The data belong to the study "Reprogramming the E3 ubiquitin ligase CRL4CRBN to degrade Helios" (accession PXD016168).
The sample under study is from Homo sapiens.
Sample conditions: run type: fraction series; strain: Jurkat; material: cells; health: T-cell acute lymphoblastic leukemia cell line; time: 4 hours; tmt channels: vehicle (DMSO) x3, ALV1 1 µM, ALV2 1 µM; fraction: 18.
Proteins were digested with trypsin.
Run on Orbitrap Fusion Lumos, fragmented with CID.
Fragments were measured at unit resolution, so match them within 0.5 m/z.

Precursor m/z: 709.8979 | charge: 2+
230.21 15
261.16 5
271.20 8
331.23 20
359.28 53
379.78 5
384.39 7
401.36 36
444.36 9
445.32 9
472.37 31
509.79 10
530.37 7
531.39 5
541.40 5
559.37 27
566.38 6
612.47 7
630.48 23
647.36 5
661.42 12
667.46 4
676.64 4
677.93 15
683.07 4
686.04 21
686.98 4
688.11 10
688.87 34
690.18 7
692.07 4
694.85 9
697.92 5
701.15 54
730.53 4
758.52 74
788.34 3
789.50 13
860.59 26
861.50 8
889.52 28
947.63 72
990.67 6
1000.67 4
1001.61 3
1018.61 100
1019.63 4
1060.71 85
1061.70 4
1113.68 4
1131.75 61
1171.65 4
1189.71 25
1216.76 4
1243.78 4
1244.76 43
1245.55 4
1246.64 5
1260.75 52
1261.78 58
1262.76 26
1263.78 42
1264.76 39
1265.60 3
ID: [TMT6plex]-ELSAQMELLR
Confidence: 0.99
Theoretical neutral mass: 1417.7802 Da; Share of listed intensity explained: 65%; Bond coverage: 9 of 9; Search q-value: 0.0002; Protein: Centrosome-associated protein CEP250 (CEP250, Q9BV73); Species: Homo sapiens
Annotation: 271.20 -> y2-NH3, 331.23 -> a1 or y5(2+), 359.28 -> b1, 384.39 -> y3-NH3, 401.36 -> y3, 444.36 -> a2, 472.37 -> b2, 530.37 -> y4, 541.40 -> b3-H2O, 559.37 -> b3, 612.47 -> b4-H2O, 630.48 -> b4, 661.42 -> y5, 701.15 -> precursor-H2O(2+), 730.53 -> a5, 758.52 -> b5, 789.50 -> y6, 860.59 -> y7, 861.50 -> y7 iso1, 889.52 -> b6, 947.63 -> y8, 990.67 -> a7, 1000.67 -> b7-H2O, 1018.61 -> b7, 1019.63 -> b7 iso1, 1060.71 -> y9, 1061.70 -> y9 iso1, 1113.68 -> b8-H2O, 1131.75 -> b8, 1216.76 -> a9, 1244.76 -> b9